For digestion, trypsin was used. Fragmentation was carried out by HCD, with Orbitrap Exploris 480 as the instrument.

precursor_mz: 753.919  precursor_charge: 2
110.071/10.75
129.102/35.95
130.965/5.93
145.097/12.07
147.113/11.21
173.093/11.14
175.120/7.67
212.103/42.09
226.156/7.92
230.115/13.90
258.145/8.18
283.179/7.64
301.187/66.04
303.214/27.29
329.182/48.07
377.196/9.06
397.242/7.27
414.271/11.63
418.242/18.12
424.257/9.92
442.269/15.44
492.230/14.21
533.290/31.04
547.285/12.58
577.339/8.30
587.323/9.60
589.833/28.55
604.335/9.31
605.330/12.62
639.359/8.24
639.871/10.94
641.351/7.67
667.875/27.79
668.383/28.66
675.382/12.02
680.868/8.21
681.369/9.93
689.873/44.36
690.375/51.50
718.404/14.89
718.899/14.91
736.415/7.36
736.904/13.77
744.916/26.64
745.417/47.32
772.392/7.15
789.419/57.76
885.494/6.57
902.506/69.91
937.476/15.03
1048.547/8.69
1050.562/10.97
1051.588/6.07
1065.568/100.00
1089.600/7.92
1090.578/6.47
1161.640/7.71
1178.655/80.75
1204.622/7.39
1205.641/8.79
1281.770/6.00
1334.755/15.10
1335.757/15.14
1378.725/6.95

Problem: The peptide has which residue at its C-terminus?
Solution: The residue is lysine (K).

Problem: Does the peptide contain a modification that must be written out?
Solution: No reportable modification.

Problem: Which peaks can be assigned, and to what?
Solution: 147.11 y1, 303.21 y2, 418.24 y3, 547.29 y4, 675.38 y5, 789.42 y6, 902.51 y7, 1065.57 y8, 533.29 y8^2, 1178.66 y9, 589.83 y9^2, 639.36 y10^2, 1334.76 y11, 667.88 y11^2, 173.09 b2, 230.12 b3, 329.18 b4, 442.27 b5, 605.33 b6, 718.40 b7, 1089.60 b10, 1204.62 b11, 680.87 b12^2, 129.10 y1-H2O, 772.39 y6-NH3, 1048.55 y8-NH3, 1161.64 y9-NH3, 212.10 b3-H2O, 424.26 b5-H2O, 587.32 b6-H2O, 145.10 a2, 301.19 a4, 414.27 a5, 577.34 a6, 744.92 p-H2O^2, 258.15 int KE, 681.37 b12^2 isotope, 745.42 p-H2O^2 isotope, 1335.76 y11 isotope

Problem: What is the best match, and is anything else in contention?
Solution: ATGVLYINKEDRK, confident, 99%

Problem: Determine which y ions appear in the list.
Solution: y1, y2, y3, y4, y5, y6, y7, y8, y9, y10 and y11.

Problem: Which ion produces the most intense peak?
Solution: That peak, m/z 1065.568, is y8: the last 8 residues (YINKEDRK), charge 1+.

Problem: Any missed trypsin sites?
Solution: The sequence shows 2: after K9 and R12.